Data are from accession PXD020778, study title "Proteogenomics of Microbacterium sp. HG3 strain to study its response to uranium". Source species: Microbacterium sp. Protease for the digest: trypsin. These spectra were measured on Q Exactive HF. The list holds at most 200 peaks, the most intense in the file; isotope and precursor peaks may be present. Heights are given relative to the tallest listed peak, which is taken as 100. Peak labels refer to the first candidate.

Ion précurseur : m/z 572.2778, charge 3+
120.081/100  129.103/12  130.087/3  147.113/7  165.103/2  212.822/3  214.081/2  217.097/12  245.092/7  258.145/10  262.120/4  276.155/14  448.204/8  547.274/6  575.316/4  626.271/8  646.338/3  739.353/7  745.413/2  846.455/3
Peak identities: y1 +K 147.113; y2 +E 276.155; y4 +GD 448.204; y5 +V 547.274; y6 +V 646.338; y7 +V 745.413; y8 +T 846.455; b2 +FN 262.120; y1-H2O 129.103; y1-NH3 130.087; y2-H2O 258.145; b2-NH3 245.092; F immonium 120.081
Call: FNGGNNAGHTVVVGDEK
Assignment confidence: 0.99
Lower-ranked matches: none
Monoisotopic mass: 1713.8071 Da; Precursor error: +2.6 ppm; Bond coverage: 8 of 16; Measured neutral mass: 1713.812 Da